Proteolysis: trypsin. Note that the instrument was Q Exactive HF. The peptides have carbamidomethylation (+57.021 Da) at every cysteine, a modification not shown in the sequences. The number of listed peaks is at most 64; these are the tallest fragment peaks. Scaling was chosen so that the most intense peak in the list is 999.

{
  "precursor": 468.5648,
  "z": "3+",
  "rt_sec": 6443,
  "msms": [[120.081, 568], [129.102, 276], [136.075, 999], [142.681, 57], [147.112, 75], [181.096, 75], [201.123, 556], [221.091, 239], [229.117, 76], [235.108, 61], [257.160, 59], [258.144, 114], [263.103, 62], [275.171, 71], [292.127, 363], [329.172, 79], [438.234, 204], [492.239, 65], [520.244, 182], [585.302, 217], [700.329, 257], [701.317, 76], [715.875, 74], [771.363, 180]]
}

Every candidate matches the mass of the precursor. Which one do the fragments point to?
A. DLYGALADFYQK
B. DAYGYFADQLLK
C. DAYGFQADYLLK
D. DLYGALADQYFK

Candidate A. Matched b and y ions per candidate: 8 for A, 1 for B, 1 for C and 6 for D.

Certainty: 0.99
Peak annotations: {"147.112": "y1", "275.171": "y2", "438.234": "y3", "585.302": "y4", "700.329": "y5", "771.363": "y6", "229.117": "b2", "520.244": "b5", "129.102": "y1-H2O", "257.160": "y2-H2O", "258.144": "y2-NH3", "201.123": "a2", "221.091": "internal YG", "235.108": "internal DF-CO", "263.103": "internal DF", "292.127": "internal YQ", "120.081": "immonium F", "136.075": "immonium Y"}